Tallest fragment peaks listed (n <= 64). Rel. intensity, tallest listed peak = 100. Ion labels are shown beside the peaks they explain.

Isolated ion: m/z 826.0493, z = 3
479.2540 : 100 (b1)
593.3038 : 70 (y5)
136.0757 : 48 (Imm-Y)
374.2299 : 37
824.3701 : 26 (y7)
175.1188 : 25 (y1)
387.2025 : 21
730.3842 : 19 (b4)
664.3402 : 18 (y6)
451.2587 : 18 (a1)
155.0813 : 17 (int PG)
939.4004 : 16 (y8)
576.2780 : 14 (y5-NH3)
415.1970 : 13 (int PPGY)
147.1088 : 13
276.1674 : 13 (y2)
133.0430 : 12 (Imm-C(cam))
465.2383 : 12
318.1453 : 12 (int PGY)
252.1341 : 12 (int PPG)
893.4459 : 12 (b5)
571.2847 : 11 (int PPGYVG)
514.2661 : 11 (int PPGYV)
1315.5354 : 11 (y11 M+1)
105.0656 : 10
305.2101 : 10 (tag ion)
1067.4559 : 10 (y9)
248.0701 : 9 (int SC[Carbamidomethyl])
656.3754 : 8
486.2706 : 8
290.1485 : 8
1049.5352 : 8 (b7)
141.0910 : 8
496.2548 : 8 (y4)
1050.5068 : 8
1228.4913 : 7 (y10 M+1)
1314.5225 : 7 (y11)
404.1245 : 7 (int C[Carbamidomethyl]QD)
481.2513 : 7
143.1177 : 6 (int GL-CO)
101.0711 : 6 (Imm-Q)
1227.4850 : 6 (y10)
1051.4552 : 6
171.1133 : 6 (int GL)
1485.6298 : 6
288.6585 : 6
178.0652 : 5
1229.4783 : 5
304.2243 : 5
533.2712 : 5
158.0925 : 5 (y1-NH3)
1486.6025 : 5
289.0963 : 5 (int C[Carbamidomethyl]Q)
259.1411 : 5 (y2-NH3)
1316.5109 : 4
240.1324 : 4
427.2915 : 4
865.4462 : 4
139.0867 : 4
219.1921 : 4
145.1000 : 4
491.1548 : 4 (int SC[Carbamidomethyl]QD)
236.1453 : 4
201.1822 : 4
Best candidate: [iTRAQ8plex]-C[Propionamide]PPGYVGLSC[Carbamidomethyl]QDC[Carbamidomethyl]APGYTR (very likely, 90%)
Elemental formula: C98[13C]7H162N29[15N]O33S3
Mass error: -1.1 ppm
Matched intensity: 73%
Bond coverage: 14 of 18
Measured neutral mass: 2475.126 Da

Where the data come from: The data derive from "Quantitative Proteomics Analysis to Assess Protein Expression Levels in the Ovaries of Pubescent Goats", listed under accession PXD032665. The sample analysed here came from Capra hircus. The sample: strain: Anhui white goat; material: ovary; itraq mix: prepubertal and pubertal ovaries. Proteins were proteolysed with trypsin. Mass spectrometer used: Q Exactive HF.